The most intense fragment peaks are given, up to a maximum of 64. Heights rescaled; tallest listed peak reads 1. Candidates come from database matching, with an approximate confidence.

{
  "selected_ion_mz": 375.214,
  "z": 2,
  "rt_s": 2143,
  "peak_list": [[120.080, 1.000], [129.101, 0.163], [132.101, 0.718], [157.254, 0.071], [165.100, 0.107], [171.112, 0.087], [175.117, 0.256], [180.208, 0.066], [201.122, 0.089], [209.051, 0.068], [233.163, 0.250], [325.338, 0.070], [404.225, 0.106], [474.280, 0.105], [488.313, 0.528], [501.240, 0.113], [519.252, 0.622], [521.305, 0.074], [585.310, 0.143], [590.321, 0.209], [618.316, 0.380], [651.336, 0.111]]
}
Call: KGFADVL
Certainty: 0.90
Calculated monoisotopic mass: 748.4119 Da
Cleavages seen: 3 of 6
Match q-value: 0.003
Measured neutral mass: 748.413 Da
Order taken from the database: K1-A4
Fragment ions:
120.080	imm(F)
132.101	y(1)
519.252	b(5)
618.316	b(6)
501.240	b(5)-H2O
404.225	b(4)

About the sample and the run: Digestion protease: trypsin. Instrument = Orbitrap Exploris 480; fragmentation = HCD.